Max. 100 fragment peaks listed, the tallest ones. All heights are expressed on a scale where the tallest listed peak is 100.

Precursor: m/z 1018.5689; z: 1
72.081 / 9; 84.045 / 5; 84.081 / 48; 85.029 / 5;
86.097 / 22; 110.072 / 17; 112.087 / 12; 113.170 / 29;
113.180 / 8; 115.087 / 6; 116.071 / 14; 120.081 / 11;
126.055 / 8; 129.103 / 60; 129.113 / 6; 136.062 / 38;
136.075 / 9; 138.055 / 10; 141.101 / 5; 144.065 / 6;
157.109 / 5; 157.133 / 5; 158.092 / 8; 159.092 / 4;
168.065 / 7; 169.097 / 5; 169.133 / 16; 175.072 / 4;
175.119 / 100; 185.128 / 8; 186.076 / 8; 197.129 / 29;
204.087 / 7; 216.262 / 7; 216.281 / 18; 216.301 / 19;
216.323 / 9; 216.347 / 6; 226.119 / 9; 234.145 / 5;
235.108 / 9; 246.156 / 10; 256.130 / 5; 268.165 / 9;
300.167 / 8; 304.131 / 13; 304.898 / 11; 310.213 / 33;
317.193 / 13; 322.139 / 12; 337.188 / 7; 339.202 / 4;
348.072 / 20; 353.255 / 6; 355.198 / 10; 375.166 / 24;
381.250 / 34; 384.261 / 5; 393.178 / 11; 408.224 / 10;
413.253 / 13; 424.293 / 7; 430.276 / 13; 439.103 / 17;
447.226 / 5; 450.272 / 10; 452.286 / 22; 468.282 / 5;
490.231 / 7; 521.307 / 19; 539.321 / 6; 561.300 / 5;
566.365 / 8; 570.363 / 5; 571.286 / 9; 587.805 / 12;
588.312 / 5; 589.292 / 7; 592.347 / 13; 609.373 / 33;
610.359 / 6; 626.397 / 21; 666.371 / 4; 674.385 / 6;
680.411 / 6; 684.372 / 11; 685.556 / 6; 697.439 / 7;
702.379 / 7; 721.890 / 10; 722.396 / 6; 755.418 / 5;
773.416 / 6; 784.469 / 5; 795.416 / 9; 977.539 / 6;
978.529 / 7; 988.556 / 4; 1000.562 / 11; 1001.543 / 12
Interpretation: AYSAPVLAAR [secure, 99%]
Elemental formula: C46H75N13O13; Theoretical neutral mass: 1017.5607 Da; Precursor error: +0.9 ppm; Explained intensity: 41%; Cleavages seen: 8 of 9; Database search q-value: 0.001; Protein match: Larval cuticle protein A2B (HERILL_LOCUS6310, A0A7R8YT67); Residues: 63-72; Taxon: Hermetia illucens; Measured neutral mass: 1017.562 Da; Stretches of unproven order: A1-Y2
Peak annotations: {"Imm-V": 72.081, "Imm-L/I": 86.097, "Imm-R-NH3": 112.087, "Imm-R": 129.113, "Imm-Y": 136.075, "y1-H2O+": 157.109, "y1+": 175.119, "b2+": 235.108, "y2+": 246.156, "SAP internal": 256.130, "APV internal": 268.165, "PVL internal": 310.213, "y3+": 317.193, "b3+": 322.139, "SAPV internal": 355.198, "APVL internal": 381.250, "b4+": 393.178, "y4+": 430.276, "PVLAA internal": 452.286, "b5+": 490.231, "a6+": 561.300, "b6-H2O+": 571.286, "b6+": 589.292, "y6-NH3+": 609.373, "y6+": 626.397, "a7+": 674.385, "y7-NH3+": 680.411, "b7-H2O+": 684.372, "y7+": 697.439, "b7+": 702.379, "b8-H2O+": 755.418, "b8+": 773.416, "y8+": 784.469, "precursor-H2O+": 1000.562, "precursor-NH3+": 1001.543}

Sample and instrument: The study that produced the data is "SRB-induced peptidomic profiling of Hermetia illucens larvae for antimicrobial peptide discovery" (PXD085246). The sample analysed here came from Hermetia illucens. Recorded for this sample: material: whole larvae; time: fifth-instar larvae, 24 h after challenge; treatment: untreated control; extract: 8 M urea lysate, ultrafiltration filtrate (peptides). Sample preparation did not include digestion with a protease. Measured on Q Exactive HF-X (HCD).